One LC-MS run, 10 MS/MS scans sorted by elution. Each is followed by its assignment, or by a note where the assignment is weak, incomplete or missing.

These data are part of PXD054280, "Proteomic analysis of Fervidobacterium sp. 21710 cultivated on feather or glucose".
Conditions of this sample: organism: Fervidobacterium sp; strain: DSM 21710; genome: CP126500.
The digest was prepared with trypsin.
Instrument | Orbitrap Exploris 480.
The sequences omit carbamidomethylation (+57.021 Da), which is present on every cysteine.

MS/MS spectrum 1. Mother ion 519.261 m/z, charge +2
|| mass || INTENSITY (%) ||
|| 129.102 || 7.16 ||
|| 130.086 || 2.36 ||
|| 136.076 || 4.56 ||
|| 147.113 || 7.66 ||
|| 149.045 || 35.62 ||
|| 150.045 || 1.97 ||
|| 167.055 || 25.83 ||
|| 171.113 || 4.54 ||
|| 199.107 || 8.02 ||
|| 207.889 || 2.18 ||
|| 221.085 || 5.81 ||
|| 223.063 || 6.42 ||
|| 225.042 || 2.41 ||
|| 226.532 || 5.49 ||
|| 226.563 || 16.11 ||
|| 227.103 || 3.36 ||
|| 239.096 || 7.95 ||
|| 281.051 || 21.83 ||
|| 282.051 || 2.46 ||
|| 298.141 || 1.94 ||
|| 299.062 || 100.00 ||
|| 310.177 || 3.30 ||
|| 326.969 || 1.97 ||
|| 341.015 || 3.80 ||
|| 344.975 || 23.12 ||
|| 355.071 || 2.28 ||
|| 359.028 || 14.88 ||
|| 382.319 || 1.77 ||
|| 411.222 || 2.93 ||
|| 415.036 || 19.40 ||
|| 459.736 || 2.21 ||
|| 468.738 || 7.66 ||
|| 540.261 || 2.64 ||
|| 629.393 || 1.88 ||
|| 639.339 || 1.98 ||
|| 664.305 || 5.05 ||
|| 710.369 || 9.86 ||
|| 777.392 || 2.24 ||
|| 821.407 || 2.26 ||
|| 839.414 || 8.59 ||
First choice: TPEAVETYK
Certainty: secure
Formula: C46H72N10O17
Intensity explained: 19%
Bond coverage: 8 of 8
Annotated peaks: 129.102 is y(1)-H2O; 130.086 is y(1)-NH3; 136.076 is immonium Y; 147.113 is y(1); 171.113 is a(2); 199.107 is b(2); 310.177 is y(2); 411.222 is y(3); 459.736 is y(8)-H2O++; 468.738 is y(8)++; 540.261 is y(4); 639.339 is y(5); 710.369 is y(6); 821.407 is y(7)-H2O; 839.414 is y(7)

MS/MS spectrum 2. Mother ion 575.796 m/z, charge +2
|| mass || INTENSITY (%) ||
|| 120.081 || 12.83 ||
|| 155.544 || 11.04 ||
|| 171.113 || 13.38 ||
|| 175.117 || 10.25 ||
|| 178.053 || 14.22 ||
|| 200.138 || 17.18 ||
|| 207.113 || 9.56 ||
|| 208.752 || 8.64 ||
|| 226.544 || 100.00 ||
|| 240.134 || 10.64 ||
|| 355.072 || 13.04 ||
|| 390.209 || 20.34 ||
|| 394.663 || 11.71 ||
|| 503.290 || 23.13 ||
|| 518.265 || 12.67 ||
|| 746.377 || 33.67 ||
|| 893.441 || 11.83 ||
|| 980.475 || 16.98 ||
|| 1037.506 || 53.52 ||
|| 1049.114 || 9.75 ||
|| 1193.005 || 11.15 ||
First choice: IGSFNEISQR
Certainty: secure
Formula: C49H79N15O17
Intensity explained: 49%
Bond coverage: 7 of 9
Annotated peaks: 120.081 is immonium F; 171.113 is b(2); 175.117 is y(1); 240.134 is b(3)-H2O; 390.209 is y(3); 503.290 is y(4); 746.377 is y(6); 893.441 is y(7); 980.475 is y(8); 1037.506 is y(9)

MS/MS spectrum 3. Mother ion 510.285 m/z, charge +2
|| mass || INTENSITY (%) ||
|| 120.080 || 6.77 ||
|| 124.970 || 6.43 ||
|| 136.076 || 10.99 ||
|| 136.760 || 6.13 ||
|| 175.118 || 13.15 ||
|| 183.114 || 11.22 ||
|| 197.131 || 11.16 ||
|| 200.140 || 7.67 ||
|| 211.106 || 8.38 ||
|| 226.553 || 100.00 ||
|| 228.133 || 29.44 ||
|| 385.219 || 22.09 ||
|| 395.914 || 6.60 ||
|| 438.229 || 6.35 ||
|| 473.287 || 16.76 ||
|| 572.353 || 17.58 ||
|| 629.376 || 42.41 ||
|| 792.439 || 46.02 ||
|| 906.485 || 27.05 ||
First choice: INYGVANIR
Certainty: secure
Formula: C45H74N14O13
Intensity explained: 61%
Bond coverage: 6 of 8
Annotated peaks: 136.076 is immonium Y; 175.118 is y(1); 200.140 is a(2); 211.106 is b(2)-NH3; 228.133 is b(2); 385.219 is y(3)-NH3; 473.287 is y(4); 572.353 is y(5); 629.376 is y(6); 792.439 is y(7); 906.485 is y(8)

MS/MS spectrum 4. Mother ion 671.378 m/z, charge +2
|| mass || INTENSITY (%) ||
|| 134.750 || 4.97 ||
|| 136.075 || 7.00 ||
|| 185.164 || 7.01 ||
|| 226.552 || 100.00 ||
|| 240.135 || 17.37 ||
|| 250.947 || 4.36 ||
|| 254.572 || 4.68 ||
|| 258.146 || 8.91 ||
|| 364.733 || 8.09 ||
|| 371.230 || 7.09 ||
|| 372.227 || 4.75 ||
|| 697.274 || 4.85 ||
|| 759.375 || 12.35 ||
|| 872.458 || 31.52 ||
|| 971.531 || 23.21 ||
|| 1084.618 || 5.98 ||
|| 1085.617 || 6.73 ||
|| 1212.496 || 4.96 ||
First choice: GTVLVLNNNEIR
Certainty: probable
Formula: C57H100N18O19
Intensity explained: 43%
Bond coverage: 4 of 11
Annotated peaks: 240.135 is b(3)-H2O; 258.146 is b(3); 371.230 is b(4); 759.375 is y(6); 872.458 is y(7); 971.531 is y(8); 1084.618 is y(9); 1085.617 is y(9) isotope

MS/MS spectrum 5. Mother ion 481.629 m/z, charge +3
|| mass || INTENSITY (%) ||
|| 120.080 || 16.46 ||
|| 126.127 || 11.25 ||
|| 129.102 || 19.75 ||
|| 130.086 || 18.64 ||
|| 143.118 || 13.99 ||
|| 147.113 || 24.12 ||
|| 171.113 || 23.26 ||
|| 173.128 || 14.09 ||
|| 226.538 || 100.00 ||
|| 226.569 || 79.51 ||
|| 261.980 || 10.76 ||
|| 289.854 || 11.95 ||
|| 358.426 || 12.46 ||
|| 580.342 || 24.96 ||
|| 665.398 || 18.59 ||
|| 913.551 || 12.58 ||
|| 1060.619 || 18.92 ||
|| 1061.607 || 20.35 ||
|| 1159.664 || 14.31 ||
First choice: IGIVFGTRPEIIK
Certainty: secure
Formula: C68H115N17O17
Intensity explained: 44%
Bond coverage: 6 of 12
Annotated peaks: 120.080 is immonium F; 129.102 is y(1)-H2O; 130.086 is y(1)-NH3; 143.118 is a(2); 147.113 is y(1); 171.113 is b(2); 580.342 is y(10)++; 665.398 is y(12)++; 913.551 is y(8); 1060.619 is y(9); 1159.664 is y(10)

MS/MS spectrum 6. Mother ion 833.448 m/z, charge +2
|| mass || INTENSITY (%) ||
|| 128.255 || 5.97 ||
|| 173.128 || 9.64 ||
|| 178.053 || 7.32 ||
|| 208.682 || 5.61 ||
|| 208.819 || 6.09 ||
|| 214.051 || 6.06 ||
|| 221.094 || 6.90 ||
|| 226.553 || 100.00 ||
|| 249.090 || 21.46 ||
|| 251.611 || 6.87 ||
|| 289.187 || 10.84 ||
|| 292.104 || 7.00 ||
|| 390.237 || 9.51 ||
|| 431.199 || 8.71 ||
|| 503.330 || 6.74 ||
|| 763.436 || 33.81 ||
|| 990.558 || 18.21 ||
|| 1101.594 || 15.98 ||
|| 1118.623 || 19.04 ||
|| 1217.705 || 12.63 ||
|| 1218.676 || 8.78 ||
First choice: SITM(ox)VQNLPYLTAAK
Certainty: probable
Formula: C74H124N18O23S
Intensity explained: 51%
Bond coverage: 6 of 14
Annotated peaks: 173.128 is a(2); 221.094 is int(TM(ox)-CO); 249.090 is int(TM(ox)); 289.187 is y(3); 390.237 is y(4); 431.199 is b(4)-H2O; 763.436 is y(7); 990.558 is y(9); 1101.594 is y(10)-NH3; 1118.623 is y(10); 1217.705 is y(11)

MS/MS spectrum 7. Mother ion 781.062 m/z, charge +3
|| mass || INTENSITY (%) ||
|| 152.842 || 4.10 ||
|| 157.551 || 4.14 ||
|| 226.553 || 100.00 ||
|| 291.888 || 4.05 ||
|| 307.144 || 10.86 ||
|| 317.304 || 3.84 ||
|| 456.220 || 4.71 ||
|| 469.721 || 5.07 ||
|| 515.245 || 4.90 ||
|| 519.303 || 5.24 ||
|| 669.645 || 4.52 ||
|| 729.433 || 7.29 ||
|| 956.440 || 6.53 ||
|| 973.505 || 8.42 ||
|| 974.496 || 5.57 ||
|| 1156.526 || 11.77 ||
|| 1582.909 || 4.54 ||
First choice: SRPDINDSAAEVLDEPILVCK
Certainty: probable
Formula: C99H165N27O36S
Intensity explained: 31%
Bond coverage: 7 of 20
Annotated peaks: 307.144 is y(2); 456.220 is b(4); 469.721 is b(9)-H2O++; 519.303 is y(4); 729.433 is y(6); 956.440 is b(9); 973.505 is y(8); 1156.526 is b(11)

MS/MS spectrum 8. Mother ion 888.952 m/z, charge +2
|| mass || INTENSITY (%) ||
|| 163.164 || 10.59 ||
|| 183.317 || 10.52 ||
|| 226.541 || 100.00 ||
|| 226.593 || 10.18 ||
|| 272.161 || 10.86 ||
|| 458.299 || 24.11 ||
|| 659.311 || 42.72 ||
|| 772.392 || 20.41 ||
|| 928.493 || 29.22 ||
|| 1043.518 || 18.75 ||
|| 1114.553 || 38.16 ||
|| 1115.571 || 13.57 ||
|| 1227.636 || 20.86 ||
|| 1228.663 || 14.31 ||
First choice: AVTFMIADGVLPSNEGR
Certainty: probable
Formula: C77H125N21O25S
Intensity explained: 50%
Bond coverage: 7 of 16
Annotated peaks: 272.161 is b(3); 659.311 is y(6); 772.392 is y(7); 928.493 is y(9); 1043.518 is y(10); 1114.553 is y(11); 1227.636 is y(12)

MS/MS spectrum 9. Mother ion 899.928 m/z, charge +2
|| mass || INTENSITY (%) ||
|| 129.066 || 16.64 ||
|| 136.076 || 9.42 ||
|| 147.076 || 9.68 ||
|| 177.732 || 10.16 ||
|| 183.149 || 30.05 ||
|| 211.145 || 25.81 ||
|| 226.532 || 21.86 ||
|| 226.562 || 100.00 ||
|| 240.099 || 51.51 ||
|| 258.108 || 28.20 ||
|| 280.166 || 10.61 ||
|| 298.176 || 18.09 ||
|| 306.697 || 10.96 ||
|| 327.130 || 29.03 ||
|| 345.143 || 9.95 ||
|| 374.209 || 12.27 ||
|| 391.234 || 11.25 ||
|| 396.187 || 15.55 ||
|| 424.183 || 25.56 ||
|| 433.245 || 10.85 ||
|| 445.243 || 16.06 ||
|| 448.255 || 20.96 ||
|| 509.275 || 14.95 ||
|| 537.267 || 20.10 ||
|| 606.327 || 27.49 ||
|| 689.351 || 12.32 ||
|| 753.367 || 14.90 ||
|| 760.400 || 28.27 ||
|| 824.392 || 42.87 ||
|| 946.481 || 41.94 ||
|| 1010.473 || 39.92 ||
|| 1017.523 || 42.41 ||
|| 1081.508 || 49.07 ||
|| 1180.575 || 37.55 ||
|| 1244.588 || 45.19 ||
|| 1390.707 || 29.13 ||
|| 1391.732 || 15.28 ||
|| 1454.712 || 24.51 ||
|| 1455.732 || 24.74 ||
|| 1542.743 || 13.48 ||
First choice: EQSPLYAWAM(ox)GTGPFK
Certainty: secure
Formula: C83H119N19O24S
Intensity explained: 69%
Bond coverage: 10 of 15
Annotated peaks: 136.076 is immonium Y; 183.149 is int(PL-CO); 211.145 is int(PL); 240.099 is b(2)-H2O; 258.108 is b(2); 280.166 is int(SPL-H2O); 298.176 is int(SPL); 327.130 is b(3)-H2O; 345.143 is b(3); 374.209 is y(3)-NH3; 391.234 is y(3); 424.183 is b(4)-H2O; 445.243 is int(PLYA); 448.255 is y(4); 537.267 is b(5)-H2O; 606.327 is y(6); 753.367 is y(7); 760.400 is y(8)-CH4SO; 824.392 is y(8); 946.481 is y(9)-CH4SO; 1010.473 is y(9); 1081.508 is y(10); 1180.575 is y(11)-CH4SO; 1244.588 is y(11); 1390.707 is y(13)-CH4SO; 1454.712 is y(13)

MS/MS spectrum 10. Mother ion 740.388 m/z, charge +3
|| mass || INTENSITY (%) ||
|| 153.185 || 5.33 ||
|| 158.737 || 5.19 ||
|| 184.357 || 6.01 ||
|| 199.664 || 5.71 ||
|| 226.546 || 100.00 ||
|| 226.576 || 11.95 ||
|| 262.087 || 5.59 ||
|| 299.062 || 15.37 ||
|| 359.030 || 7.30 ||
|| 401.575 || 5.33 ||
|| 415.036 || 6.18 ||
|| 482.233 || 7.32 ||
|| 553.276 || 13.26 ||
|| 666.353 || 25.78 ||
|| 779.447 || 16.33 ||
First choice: GTLGTIHATDVM(ox)NLILAYSGR
Certainty: outside chance
Lower-ranked matches: GTIGTIHATDVM(ox)NLILAYSGR (outside chance)
Annotated peaks, taking the likeliest candidate: 482.233 is y(4); 553.276 is y(5); 666.353 is y(6); 779.447 is y(7)